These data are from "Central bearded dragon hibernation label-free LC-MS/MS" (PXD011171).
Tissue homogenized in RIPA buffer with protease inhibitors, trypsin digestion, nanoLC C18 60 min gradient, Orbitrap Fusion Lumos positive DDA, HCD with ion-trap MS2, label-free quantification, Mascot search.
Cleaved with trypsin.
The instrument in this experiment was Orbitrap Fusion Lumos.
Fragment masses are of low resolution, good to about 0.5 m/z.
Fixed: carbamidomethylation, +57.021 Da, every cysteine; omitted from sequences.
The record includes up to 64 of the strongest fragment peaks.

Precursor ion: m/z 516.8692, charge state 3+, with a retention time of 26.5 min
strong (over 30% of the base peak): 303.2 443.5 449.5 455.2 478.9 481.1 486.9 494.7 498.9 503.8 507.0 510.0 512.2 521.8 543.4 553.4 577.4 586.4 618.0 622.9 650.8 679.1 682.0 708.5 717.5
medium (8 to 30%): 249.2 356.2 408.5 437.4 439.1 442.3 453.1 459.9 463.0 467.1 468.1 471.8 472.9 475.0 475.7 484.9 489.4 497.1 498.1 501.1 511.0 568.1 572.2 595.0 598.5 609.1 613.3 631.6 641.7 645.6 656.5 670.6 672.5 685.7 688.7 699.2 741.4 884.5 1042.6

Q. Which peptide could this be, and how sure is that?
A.
1) KREPDDEGDEEDD - almost certain, 99%

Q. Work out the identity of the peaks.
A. 708.5 is b12^2+, 507.0 is y4, 521.8 is b9^2+, 586.4 is b10^2+, 650.8 is b11^2+, 679.1 is y6, 249.2 is y2, 472.9 is b12^3+, 741.4 is b6, 1042.6 is b9